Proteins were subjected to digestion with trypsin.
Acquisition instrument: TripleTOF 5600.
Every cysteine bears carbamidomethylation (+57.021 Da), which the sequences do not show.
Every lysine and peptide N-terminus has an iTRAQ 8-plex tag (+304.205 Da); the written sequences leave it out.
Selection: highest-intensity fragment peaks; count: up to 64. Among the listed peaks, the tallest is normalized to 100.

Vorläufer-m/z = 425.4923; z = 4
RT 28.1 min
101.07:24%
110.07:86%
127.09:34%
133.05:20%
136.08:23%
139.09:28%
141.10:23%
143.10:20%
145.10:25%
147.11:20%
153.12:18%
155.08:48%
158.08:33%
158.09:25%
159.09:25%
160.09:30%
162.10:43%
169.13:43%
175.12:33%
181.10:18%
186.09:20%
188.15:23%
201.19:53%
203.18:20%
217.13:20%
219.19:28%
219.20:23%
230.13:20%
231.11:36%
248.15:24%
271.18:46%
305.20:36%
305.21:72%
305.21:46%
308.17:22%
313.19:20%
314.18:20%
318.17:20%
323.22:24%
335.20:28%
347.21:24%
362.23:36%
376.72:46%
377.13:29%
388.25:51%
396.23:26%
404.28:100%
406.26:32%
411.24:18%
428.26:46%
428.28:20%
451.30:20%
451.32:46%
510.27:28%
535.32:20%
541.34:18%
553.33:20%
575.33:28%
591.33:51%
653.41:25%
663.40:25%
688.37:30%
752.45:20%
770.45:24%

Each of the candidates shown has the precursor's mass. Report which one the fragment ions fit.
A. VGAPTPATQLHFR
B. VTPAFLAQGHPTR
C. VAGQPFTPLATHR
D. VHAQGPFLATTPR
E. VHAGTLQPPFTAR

E

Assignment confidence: near certain, 99%
Interpreted peaks: 347.21: y3 +TAR, 591.33: y5 +PF, 688.37: y6 +P, 404.28: b1 +V, 541.34: b2 +H, 271.18: b2²⁺, 335.20: b4²⁺ +AG, 770.45: b5 +T, 158.09: y1-NH3, 376.72: b5-H2O²⁺, 101.07: imm Q, 110.07: imm H, 305.21: whole tag